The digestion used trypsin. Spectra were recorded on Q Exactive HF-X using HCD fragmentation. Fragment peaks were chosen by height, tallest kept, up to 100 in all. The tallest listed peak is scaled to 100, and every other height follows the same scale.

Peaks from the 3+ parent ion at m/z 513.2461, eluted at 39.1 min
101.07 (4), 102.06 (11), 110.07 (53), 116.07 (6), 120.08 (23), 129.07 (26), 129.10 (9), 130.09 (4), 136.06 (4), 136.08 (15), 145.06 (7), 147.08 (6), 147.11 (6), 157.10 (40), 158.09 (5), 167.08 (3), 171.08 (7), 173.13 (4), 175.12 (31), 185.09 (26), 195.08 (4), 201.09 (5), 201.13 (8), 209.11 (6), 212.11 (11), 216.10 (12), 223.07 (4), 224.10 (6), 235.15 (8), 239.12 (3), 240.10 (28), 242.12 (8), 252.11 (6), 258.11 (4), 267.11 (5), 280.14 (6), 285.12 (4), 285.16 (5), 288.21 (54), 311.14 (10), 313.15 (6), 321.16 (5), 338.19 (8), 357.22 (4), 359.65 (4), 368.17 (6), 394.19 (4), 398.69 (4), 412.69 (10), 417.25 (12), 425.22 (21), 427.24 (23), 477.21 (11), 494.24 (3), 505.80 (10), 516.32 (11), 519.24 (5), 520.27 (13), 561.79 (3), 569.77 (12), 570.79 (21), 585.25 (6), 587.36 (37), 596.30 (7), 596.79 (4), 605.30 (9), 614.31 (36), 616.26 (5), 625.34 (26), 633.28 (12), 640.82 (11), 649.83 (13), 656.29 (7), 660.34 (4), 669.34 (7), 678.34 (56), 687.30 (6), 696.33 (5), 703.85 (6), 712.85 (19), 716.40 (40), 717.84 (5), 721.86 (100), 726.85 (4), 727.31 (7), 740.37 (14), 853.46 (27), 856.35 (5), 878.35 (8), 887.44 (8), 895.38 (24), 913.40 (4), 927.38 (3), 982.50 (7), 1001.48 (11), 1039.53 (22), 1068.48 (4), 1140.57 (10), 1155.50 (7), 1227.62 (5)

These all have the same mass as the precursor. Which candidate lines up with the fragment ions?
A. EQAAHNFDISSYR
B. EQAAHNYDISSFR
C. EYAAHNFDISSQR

Answer: A

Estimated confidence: almost certain
Ions assigned: 101.07 Q immonium, 102.06 a1, 110.07 H immonium, 120.08 F immonium, 136.08 Y immonium, 158.09 y1-NH3, 175.12 y1, 240.10 b2-H2O, 258.11 b2, 280.14 internal AAH, 311.14 b3-H2O, 321.16 y2-NH3, 338.19 y2, 394.19 internal AAHN, 425.22 y3, 494.24 y4-H2O, 519.24 b5-H2O, 569.77 y9²⁺, 605.30 y10²⁺, 625.34 y5, 633.28 b6-H2O, 640.82 y11²⁺, 696.33 y12-NH3²⁺, 740.37 y6, 887.44 y7, 895.38 b8-H2O, 913.40 b8, 1001.48 y8